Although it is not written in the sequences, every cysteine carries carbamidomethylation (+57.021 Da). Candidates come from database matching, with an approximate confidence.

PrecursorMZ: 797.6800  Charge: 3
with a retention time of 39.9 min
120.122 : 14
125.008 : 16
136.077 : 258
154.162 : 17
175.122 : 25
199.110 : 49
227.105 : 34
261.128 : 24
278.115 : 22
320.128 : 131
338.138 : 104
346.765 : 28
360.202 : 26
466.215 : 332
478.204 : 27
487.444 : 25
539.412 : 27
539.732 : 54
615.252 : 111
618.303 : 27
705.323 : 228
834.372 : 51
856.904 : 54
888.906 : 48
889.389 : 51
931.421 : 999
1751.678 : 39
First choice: SSYYNPTLNDSAM(ox)PESEENAR 0.90
Explained intensity: 89%
Bonds covered: 8 of 20
Species: Homo sapiens
Order taken from the database: S1-Y3, Y4-N5, P6-A12, S16-E18, N19-A20
Annotation: imm. Y (136.077), y1 (175.122), internal PT (199.110), internal PE (227.105), internal YN (278.115), b3-H2O (320.128), b3 (338.138), y3 (360.202), y8(2+) (466.215), y9(2+) (539.732), b5 (615.252), y6 (705.323), y7 (834.372), y16-CH4SO(2+) (856.904), y16(2+) (888.906), y8 (931.421)

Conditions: The sample originates from Homo sapiens. The experiment used HCD for fragmentation.